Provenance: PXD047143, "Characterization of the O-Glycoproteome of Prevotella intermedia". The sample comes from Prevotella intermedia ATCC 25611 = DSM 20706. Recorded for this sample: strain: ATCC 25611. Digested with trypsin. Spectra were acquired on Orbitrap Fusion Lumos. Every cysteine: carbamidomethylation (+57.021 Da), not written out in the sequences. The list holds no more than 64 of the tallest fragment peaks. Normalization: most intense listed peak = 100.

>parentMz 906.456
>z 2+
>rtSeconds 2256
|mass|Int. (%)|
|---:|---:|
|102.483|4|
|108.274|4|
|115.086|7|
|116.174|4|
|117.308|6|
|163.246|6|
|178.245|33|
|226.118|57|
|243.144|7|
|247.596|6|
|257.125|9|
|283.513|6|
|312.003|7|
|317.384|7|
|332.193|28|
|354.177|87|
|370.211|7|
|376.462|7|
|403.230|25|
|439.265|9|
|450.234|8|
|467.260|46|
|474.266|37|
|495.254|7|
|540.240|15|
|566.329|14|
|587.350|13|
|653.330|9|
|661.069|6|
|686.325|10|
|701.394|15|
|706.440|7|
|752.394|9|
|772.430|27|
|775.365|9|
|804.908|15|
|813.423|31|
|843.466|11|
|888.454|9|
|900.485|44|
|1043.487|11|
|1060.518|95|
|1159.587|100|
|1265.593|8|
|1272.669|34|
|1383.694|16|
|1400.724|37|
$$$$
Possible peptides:
  GEPQQIVCGAANIAAGQK (confident, 99%)
Modifications: only the fixed ones
Molecular formula: C75H126N24O26S
Matched intensity: 81%
Cleavages seen: 13 of 17
Source protein: Phenylalanine--tRNA ligase beta subunit (pheT, A0A2A6EHW7)
Location: 75-92
Measured neutral mass: 1810.897 Da
Fragment annotation: 226.118 internal PQ, 257.125 internal QQ, 332.193 y3, 354.177 internal PQQ, 403.230 y4, 467.260 internal PQQI, 474.266 y5, 540.240 b5, 566.329 internal PQQIV, 587.350 y6, 653.330 b6, 701.394 y7, 752.394 b7, 772.430 y8, 804.908 y16-NH3²⁺, 813.423 y16²⁺, 843.466 y9, 900.485 y10, 1043.487 y11-NH3, 1060.518 y11, 1159.587 y12, 1272.669 y13, 1383.694 y14-NH3, 1400.724 y14